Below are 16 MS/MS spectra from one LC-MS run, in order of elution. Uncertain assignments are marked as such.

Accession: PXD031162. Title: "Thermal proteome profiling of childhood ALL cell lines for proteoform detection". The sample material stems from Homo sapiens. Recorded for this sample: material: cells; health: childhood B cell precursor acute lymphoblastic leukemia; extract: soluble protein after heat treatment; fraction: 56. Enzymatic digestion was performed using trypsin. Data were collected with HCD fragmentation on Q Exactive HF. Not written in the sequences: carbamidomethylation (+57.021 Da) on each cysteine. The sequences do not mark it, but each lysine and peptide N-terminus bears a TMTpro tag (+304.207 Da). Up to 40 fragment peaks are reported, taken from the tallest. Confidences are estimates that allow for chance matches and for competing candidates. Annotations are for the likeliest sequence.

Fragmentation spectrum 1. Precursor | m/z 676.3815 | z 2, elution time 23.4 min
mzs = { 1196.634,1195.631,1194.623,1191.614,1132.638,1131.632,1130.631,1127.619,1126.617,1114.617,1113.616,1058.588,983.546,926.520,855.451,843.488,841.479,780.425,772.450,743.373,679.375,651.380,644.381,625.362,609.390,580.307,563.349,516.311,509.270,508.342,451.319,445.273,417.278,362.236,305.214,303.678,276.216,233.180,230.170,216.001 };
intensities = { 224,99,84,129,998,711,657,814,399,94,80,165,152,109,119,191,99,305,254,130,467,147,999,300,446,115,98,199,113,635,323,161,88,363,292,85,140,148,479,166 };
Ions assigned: no assignments
Peptide matches: no reliable match

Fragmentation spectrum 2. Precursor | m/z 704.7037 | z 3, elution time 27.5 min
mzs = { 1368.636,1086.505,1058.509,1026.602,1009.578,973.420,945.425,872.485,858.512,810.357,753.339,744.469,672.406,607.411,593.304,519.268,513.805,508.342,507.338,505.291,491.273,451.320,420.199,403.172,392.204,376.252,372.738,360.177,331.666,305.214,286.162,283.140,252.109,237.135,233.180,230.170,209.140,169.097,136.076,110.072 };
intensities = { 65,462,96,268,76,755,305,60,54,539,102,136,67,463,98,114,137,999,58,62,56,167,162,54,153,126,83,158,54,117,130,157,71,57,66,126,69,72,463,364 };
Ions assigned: 451.320 (y1 +K), 508.342 (y2 +G), 607.411 (y3 +V), 744.469 (y4 +H), 372.738 (y4^2), 858.512 (y5 +N), 1026.602 (y7 +PA), 513.805 (y7^2), 376.252 (b1 +A), 593.304 (b3 +GC), 753.339 (b4 +C), 810.357 (b5 +G), 973.420 (b6 +Y), 1086.505 (b7 +I), 1368.636 (b10 +PAN), 1009.578 (y7-NH3), 505.291 (y7-NH3^2), 945.425 (a6), 1058.509 (a7), 169.097 (PA internal), 209.140 (HV-CO internal), 237.135 (HV internal), 252.109 (NH internal), 283.140 (PAN internal), 420.199 (PANH internal), 519.268 (PANHV internal), 110.072 (H immonium), 136.076 (Y immonium), 305.214 (cleaved tag)
Peptide matches:
  AGCCGYIPANHVGK (0.99)
Modified residues: only the fixed ones | Elemental formula: C79[13C]14H148N22[15N]4O25S2 | Backbone bonds with an ion: 11 of 13

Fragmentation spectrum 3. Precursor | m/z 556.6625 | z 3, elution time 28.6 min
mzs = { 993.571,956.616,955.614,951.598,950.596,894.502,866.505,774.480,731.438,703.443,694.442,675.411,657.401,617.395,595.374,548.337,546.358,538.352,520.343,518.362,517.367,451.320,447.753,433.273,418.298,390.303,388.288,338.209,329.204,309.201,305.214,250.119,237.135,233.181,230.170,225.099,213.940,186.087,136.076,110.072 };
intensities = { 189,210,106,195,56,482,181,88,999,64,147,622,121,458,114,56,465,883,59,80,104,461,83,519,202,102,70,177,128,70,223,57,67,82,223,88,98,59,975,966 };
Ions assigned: 451.320 (y1 +K), 538.352 (y2 +S), 675.411 (y3 +H), 338.209 (y3^2), 774.480 (y4 +V), 433.273 (b1 +Q), 546.358 (b2 +L), 617.395 (b3 +A), 731.438 (b4 +N), 894.502 (b5 +Y), 993.571 (b6 +V), 520.343 (y2-H2O), 657.401 (y3-H2O), 329.204 (y3-H2O^2), 518.362 (a2), 703.443 (a4), 866.505 (a5), 186.087 (AN internal), 225.099 (HS internal), 237.135 (VH internal), 110.072 (H immonium), 136.076 (Y immonium), 305.214 (cleaved tag)
Peptide matches:
  QLANYVHSK (0.99)
Modified residues: only the fixed ones | Elemental formula: C63[13C]14H124N16[15N]4O20 | Backbone bonds with an ion: 8 of 8

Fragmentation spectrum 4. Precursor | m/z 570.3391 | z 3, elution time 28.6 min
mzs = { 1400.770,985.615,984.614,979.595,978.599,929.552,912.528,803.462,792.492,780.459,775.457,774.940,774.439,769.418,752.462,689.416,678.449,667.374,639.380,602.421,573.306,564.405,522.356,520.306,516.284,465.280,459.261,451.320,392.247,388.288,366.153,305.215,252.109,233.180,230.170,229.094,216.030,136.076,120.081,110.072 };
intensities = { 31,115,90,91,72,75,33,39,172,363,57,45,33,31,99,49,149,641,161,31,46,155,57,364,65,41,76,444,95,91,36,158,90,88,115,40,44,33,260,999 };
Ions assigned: 451.320 (y1 +K), 564.405 (y2 +L), 678.449 (y3 +N), 792.492 (y4 +N), 929.552 (y5 +H), 465.280 (y5^2), 392.247 (b1 +S), 520.306 (b2 +Q), 667.374 (b3 +F), 780.459 (b4 +I), 459.261 (b5^2 +H), 516.284 (b6^2 +N), 573.306 (b7^2 +N), 775.457 (y4-NH3), 912.528 (y5-NH3), 639.380 (a3), 752.462 (a4), 229.094 (NN internal), 252.109 (HN internal), 366.153 (HNN internal), 110.072 (H immonium), 120.081 (F immonium), 305.215 (cleaved tag)
Peptide matches:
  SQFIHNNLK (0.99)
Modified residues: only the fixed ones | Elemental formula: C65[13C]14H127N17[15N]4O20 | Backbone bonds with an ion: 8 of 8

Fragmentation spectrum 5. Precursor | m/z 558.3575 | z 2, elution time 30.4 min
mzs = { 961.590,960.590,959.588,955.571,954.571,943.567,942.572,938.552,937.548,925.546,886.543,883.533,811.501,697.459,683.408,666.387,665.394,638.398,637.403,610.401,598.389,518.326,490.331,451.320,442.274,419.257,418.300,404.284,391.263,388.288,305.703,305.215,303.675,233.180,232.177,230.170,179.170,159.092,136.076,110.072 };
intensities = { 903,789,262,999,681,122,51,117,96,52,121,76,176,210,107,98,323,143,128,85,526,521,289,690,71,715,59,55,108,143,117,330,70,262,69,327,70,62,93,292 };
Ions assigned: no assignments
Peptide matches: unknown

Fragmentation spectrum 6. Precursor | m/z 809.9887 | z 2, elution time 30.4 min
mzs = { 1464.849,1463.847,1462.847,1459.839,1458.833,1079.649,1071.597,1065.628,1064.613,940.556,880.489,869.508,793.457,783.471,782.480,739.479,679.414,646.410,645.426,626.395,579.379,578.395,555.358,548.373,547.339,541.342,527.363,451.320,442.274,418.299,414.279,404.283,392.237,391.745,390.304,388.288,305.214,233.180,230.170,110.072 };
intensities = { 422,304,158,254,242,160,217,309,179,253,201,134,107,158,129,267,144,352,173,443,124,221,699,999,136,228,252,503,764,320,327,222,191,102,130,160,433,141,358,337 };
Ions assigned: 451.320 (y1 +K), 548.373 (y2 +P), 679.414 (y3 +M), 793.457 (y4 +N), 880.489 (y5 +S), 1064.613 (y7 +AL), 442.274 (b1 +H), 555.358 (b2 +I), 626.395 (b3 +A), 739.479 (b4 +L), 940.556 (b6 +SN), 1071.597 (b7 +M), 414.279 (a1), 527.363 (a2), 110.072 (H immonium), 305.214 (cleaved tag)
Peptide matches:
  HIALSNMPK (0.90)
Modified residues: only the fixed ones | Elemental formula: C60[13C]14H125N15[15N]4O18S | Backbone bonds with an ion: 8 of 8

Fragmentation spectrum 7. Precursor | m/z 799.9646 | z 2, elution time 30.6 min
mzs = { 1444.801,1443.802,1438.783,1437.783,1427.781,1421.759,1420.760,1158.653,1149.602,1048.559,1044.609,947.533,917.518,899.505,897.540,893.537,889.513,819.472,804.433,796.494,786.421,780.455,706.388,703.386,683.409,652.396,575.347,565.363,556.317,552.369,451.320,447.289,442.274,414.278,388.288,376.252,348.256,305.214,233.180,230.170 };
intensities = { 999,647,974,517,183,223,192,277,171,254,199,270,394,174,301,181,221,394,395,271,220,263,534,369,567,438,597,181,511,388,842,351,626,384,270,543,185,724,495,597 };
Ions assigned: 451.320 (y1 +K), 565.363 (y2 +N), 652.396 (y3 +S), 780.455 (y4 +Q), 893.537 (y5 +L), 376.252 (b1 +A), 447.289 (b2 +A), 575.347 (b3 +Q), 706.388 (b4 +M), 819.472 (b5 +L), 947.533 (b6 +Q), 348.256 (a1), 305.214 (cleaved tag)
Peptide matches:
  AAQMLQSNK (0.99)
Modified residues: only the fixed ones | Elemental formula: C56[13C]14H121N15[15N]4O20S | Backbone bonds with an ion: 8 of 8

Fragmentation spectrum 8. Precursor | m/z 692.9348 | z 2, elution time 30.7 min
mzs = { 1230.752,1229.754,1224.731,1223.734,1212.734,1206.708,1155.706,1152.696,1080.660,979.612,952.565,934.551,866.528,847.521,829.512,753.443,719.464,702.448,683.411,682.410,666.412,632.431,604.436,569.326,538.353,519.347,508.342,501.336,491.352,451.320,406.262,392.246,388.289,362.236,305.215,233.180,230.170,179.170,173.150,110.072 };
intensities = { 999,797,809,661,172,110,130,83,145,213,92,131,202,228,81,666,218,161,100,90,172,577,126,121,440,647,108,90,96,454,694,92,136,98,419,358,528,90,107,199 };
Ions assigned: 451.320 (y1 +K), 538.353 (y2 +S), 666.412 (y3 +Q), 753.443 (y4 +S), 866.528 (y5 +I), 979.612 (y6 +L), 406.262 (b1 +T), 519.347 (b2 +L), 632.431 (b3 +I), 719.464 (b4 +S), 847.521 (b5 +Q), 934.551 (b6 +S), 501.336 (b2-H2O), 829.512 (b5-H2O), 491.352 (a2), 604.436 (a3), 305.215 (cleaved tag)
Peptide matches:
  TLISQSK (0.95)
Modified residues: only the fixed ones | Elemental formula: C49[13C]14H111N11[15N]4O18 | Backbone bonds with an ion: 6 of 6

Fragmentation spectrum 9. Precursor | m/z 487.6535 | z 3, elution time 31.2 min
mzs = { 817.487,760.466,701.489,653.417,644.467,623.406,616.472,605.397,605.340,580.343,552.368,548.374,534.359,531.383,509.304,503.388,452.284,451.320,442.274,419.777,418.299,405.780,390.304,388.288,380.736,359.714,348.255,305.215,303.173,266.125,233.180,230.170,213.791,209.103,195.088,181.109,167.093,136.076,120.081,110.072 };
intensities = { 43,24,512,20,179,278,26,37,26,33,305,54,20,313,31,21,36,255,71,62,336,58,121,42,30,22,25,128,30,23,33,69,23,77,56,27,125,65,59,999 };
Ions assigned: 451.320 (y1 +K), 552.368 (y2 +T), 623.406 (y3 +A), 760.466 (y4 +H), 380.736 (y4^2), 817.487 (y5 +G), 418.299 (b1 +I), 531.383 (b2 +L), 644.467 (b3 +L), 701.489 (b4 +G), 419.777 (b5^2 +H), 534.359 (y2-H2O), 605.397 (y3-H2O), 390.304 (a1), 503.388 (a2), 616.472 (a3), 167.093 (GH-CO internal), 181.109 (HA-CO internal), 195.088 (GH internal), 209.103 (HA internal), 266.125 (GHA internal), 110.072 (H immonium), 305.215 (cleaved tag)
Peptide matches:
  ILLGHATK (0.99)
Modified residues: only the fixed ones | Elemental formula: C55[13C]14H119N13[15N]4O16 | Backbone bonds with an ion: 7 of 7

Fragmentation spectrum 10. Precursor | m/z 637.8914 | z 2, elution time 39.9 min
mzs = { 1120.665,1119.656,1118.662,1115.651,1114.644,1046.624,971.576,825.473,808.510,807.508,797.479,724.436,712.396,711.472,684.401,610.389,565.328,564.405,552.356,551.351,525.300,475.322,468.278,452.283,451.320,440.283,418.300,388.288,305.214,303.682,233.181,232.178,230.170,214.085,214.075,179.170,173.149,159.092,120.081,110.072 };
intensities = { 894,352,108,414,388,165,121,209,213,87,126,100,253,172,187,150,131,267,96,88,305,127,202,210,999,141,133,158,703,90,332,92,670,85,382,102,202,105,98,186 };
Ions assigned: no assignments
Peptide matches: none found

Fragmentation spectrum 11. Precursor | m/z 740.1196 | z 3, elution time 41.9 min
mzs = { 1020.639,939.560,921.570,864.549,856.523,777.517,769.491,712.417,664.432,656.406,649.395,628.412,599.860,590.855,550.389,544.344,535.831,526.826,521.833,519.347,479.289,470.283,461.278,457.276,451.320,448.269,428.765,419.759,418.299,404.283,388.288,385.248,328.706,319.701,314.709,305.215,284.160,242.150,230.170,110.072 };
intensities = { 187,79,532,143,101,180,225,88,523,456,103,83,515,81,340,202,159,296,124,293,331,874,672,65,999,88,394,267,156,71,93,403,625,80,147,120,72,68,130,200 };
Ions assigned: 451.320 (y1 +K), 550.389 (y2 +V), 664.432 (y3 +N), 777.517 (y4 +L), 864.549 (y5 +S), 921.570 (y6 +G), 1020.639 (y7 +V), 418.299 (b1 +I), 519.347 (b2 +T), 656.406 (b3 +H), 328.706 (b3^2), 769.491 (b4 +L), 385.248 (b4^2), 856.523 (b5 +S), 428.765 (b5^2), 479.289 (b6^2 +T), 535.831 (b7^2 +L), 599.860 (b8^2 +Q), 649.395 (b9^2 +V), 319.701 (b3-H2O^2), 419.759 (b5-H2O^2), 939.560 (b6-H2O), 470.283 (b6-H2O^2), 526.826 (b7-H2O^2), 590.855 (b8-H2O^2), 712.417 (b11-H2O^2), 628.412 (a3), 242.150 (LQ internal), 110.072 (H immonium), 305.215 (cleaved tag)
Peptide matches:
  ITHLSTLQVGSLNVK (0.99)
Modified residues: only the fixed ones | Elemental formula: C87[13C]14H174N22[15N]4O28 | Backbone bonds with an ion: 14 of 14

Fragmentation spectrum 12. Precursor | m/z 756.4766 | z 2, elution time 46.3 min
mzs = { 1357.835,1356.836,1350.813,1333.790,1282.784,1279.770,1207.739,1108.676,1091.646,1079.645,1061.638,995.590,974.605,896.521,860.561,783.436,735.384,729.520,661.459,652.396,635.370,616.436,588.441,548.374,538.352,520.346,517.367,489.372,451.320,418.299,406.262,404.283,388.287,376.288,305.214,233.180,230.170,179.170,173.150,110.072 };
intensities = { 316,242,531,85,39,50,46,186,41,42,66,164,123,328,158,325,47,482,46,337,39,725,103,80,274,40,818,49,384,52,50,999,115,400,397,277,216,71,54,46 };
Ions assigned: 451.320 (y1 +K), 538.352 (y2 +S), 652.396 (y3 +N), 783.436 (y4 +M), 896.521 (y5 +L), 995.590 (y6 +V), 1108.676 (y7 +L), 404.283 (b1 +V), 517.367 (b2 +L), 616.436 (b3 +V), 729.520 (b4 +L), 860.561 (b5 +M), 974.605 (b6 +N), 1061.638 (b7 +S), 520.346 (y2-H2O), 635.370 (y3-NH3), 1091.646 (y7-NH3), 376.288 (a1), 489.372 (a2), 588.441 (a3), 305.214 (cleaved tag)
Peptide matches:
  VLVLMNSK (0.99)
Modified residues: only the fixed ones | Elemental formula: C56[13C]14H124N12[15N]4O17S | Backbone bonds with an ion: 7 of 7

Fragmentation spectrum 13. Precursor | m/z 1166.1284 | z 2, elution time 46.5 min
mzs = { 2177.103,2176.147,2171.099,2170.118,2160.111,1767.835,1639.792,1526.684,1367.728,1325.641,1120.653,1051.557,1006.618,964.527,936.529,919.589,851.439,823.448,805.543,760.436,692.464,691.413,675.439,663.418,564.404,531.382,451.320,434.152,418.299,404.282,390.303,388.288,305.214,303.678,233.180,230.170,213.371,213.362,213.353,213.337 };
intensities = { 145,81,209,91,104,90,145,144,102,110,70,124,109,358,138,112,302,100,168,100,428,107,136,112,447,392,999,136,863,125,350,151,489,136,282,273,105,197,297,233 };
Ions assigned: 451.320 (y1 +K), 564.404 (y2 +I), 692.464 (y3 +Q), 805.543 (y4 +I), 919.589 (y5 +N), 1006.618 (y6 +S), 1120.653 (y7 +N), 1367.728 (y9 +SC), 418.299 (b1 +I), 531.382 (b2 +L), 691.413 (b3 +C), 851.439 (b4 +C), 964.527 (b5 +I), 1051.557 (b6 +S), 1325.641 (b8 +CN), 1639.792 (b11 +SNI), 1767.835 (b12 +Q), 675.439 (y3-NH3), 390.303 (a1), 663.418 (a3), 823.448 (a4), 936.529 (a5), 434.152 (LCC internal), 305.214 (cleaved tag)
Peptide matches:
  ILCCISCNSNIQIK (0.99)
Modified residues: only the fixed ones | Elemental formula: C86[13C]14H173N23[15N]4O29S3 | Backbone bonds with an ion: 13 of 13

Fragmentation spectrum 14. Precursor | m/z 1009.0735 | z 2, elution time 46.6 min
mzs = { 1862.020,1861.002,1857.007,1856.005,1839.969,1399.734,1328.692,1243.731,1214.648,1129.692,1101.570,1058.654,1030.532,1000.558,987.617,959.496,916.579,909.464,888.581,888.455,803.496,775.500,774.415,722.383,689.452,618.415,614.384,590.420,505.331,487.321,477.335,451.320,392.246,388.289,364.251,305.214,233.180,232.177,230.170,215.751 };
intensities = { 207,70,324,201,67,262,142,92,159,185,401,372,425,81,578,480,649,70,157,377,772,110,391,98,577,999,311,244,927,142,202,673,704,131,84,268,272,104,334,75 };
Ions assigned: 451.320 (y1 +K), 614.384 (y2 +Y), 774.415 (y3 +C), 888.455 (y4 +N), 959.496 (y5 +A), 1030.532 (y6 +A), 1101.570 (y7 +A), 1214.648 (y8 +L), 1328.692 (y9 +N), 1399.734 (y10 +A), 392.246 (b1 +S), 505.331 (b2 +L), 618.415 (b3 +I), 689.452 (b4 +A), 803.496 (b5 +N), 916.579 (b6 +L), 987.617 (b7 +A), 1058.654 (b8 +A), 1129.692 (b9 +A), 1243.731 (b10 +N), 487.321 (b2-H2O), 364.251 (a1), 477.335 (a2), 590.420 (a3), 775.500 (a5), 888.581 (a6), 1000.558 (parent-NH3^2), 305.214 (cleaved tag)
Peptide matches:
  SLIANLAAANCYK (0.99)
Modified residues: only the fixed ones | Elemental formula: C77[13C]14H151N19[15N]4O25S | Backbone bonds with an ion: 12 of 12

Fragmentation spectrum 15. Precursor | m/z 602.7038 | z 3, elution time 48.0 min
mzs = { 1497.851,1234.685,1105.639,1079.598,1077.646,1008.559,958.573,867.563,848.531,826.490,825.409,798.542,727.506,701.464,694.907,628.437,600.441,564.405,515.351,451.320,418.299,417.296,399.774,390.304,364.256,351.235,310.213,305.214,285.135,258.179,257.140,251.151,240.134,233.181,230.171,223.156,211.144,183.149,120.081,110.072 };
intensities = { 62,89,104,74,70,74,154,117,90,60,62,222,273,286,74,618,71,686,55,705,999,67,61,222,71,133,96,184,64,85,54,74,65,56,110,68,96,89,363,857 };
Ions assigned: 451.320 (y1 +K), 564.405 (y2 +L), 701.464 (y3 +H), 351.235 (y3^2), 848.531 (y4 +F), 1008.559 (y5 +C), 1079.598 (y6 +A), 694.907 (y9^2 +PIV), 418.299 (b1 +L), 515.351 (b2 +P), 628.437 (b3 +I), 727.506 (b4 +V), 798.542 (b5 +A), 958.573 (b6 +C), 1105.639 (b7 +F), 390.304 (a1), 600.441 (a3), 1077.646 (a7), 183.149 (PI-CO internal), 211.144 (PI internal), 223.156 (HL-CO internal), 251.151 (HL internal), 257.140 (FH-CO internal), 285.135 (FH internal), 310.213 (PIV internal), 110.072 (H immonium), 120.081 (F immonium), 305.214 (cleaved tag)
Peptide matches:
  LPIVACFHLK (0.99)
Modified residues: only the fixed ones | Elemental formula: C73[13C]14H142N16[15N]4O18S | Backbone bonds with an ion: 9 of 9

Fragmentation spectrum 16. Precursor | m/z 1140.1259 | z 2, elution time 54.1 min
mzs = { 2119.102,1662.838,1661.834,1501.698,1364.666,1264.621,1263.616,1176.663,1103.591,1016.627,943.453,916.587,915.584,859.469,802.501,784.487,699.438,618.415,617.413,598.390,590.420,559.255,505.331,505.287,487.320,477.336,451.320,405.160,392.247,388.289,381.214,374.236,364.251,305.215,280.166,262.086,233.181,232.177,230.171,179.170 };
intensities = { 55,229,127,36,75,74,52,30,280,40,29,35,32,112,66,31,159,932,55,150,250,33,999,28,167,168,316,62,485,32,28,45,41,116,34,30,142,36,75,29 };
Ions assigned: 451.320 (y1 +K), 598.390 (y2 +F), 699.438 (y3 +T), 859.469 (y4 +C), 1103.591 (y6 +PF), 1263.616 (y7 +C), 1364.666 (y8 +T), 1661.834 (y11 +PSI), 392.247 (b1 +S), 505.331 (b2 +L), 618.415 (b3 +I), 802.501 (b5 +PS), 915.584 (b6 +I), 1016.627 (b7 +T), 1176.663 (b8 +C), 487.320 (b2-H2O), 784.487 (b5-H2O), 364.251 (a1), 477.336 (a2), 590.420 (a3), 262.086 (TC internal), 405.160 (CPF internal), 559.255 (PSITC internal), 305.215 (cleaved tag), 916.587 (b6 isotope), 1264.621 (y7 isotope), 1662.838 (y11 isotope)
Peptide matches:
  SLIPSITCPFCTFK (0.99)
Modified residues: only the fixed ones | Elemental formula: C92[13C]14H169N19[15N]4O27S2 | Backbone bonds with an ion: 11 of 13